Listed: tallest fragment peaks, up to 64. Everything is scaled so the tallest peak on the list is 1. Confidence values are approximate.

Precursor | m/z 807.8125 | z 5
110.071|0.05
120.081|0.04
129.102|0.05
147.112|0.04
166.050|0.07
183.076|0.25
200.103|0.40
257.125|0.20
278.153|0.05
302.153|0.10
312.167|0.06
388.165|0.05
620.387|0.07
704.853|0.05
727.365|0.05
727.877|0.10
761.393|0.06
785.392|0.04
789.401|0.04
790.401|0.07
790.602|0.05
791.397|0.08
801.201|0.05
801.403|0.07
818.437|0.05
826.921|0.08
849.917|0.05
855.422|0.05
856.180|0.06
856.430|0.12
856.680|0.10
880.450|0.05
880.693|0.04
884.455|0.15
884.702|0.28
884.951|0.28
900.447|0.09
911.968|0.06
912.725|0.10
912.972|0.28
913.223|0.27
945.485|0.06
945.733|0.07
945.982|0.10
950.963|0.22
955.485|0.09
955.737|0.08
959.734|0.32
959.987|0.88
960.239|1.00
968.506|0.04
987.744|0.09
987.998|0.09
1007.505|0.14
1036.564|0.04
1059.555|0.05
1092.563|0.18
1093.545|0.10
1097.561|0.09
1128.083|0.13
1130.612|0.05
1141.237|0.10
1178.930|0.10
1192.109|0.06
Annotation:
147.112: y1 +K
278.153: y2 +M
620.387: y5 +KTI
727.877: y12 2+
785.392: y13 2+ +D
849.917: y14 2+ +E
900.447: y15 2+ +T
950.963: y16 2+ +T
1007.505: y17 2+ +I
1092.563: y19 2+ +GL
1128.083: y20 2+ +A
1192.109: y21 2+ +Q
1097.561: y29 3+
1141.237: y30 3+ +M
1178.930: y31 3+ +L
200.103: b2 +AQ
257.125: b3 +G
388.165: b4 +M
826.921: b15 2+
129.102: y1-H2O
183.076: b2-NH3
727.365: b7-H2O
945.982: b18-H2O 2+
1059.555: b20-NH3 2+
302.153: GMI internal
110.071: imm. H
120.081: imm. F
Proposed peptide: AQGMILMDDSLRALHQAGLITTEDCIFRAEDKTIMK
How sure: confident
Mods: none
Molecular formula: C172H288N48O55S4
Matched intensity: 35%
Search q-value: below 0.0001
Taxon: Akkermansia muciniphila
Measured neutral mass: 4034.026 Da

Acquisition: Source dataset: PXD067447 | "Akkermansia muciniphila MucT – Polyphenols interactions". The material is from Akkermansia muciniphila ATCC BAA-835. Conditions of this sample: strain: MucT (ATCC BAA-835); material: cells; medium: basal medium; treatment: vehicle control; time: 12 h. The protein sample was treated with trypsin for digestion. Acquisition details: instrument Orbitrap Exploris 480, fragmentation HCD.